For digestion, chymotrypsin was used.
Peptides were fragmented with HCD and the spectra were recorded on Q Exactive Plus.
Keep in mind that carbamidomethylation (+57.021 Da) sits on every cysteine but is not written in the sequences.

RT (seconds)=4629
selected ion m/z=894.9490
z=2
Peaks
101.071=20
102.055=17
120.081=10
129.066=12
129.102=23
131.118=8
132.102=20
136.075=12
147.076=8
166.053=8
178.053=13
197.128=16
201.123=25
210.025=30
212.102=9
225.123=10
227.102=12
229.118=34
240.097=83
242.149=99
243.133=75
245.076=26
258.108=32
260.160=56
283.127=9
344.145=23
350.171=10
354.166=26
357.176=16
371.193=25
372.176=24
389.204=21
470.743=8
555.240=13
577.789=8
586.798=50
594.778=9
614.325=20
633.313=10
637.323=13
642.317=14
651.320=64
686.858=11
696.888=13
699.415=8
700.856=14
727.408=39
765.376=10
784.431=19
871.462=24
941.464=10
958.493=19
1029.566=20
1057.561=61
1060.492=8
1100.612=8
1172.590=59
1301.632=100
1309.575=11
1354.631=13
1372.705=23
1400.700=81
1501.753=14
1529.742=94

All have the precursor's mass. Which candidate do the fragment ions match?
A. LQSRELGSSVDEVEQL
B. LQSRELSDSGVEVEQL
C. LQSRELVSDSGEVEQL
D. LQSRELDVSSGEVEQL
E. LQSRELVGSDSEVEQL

A, peptide LQSRELGSSVDEVEQL. Totals of matched b and y ions: 18 for A, 14 for B, 14 for C, 14 for D and 14 for E.

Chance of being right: 99%
Fragment annotation:
- y1, 132.10
- y2, 260.16
- y3, 389.20
- b2, 242.15
- b5, 614.33
- b6, 727.41
- b7, 784.43
- b8, 871.46
- b9, 958.49
- b10, 1057.56
- b11, 1172.59
- b11^2+, 586.80
- b12, 1301.63
- b12^2+, 651.32
- b13, 1400.70
- b13^2+, 700.86
- b14, 1529.74
- b14^2+, 765.38
- y2-17, 243.13
- y3-18, 371.19
- y3-17, 372.18
- b2-17, 225.12
- b9-17, 941.46
- b9-18^2+, 470.74
- b11-18^2+, 577.79
- b12-18^2+, 642.32
- a6, 699.42
- a10, 1029.57
- a13, 1372.71
- a14, 1501.75
- internal EV-28, 201.12
- internal EV, 229.12
- internal EQ-18, 240.10
- internal DE, 245.08
- internal EQ, 258.11
- internal VDE, 344.15
- internal VEQ, 357.18
- imm. Q, 101.07
- imm. E, 102.06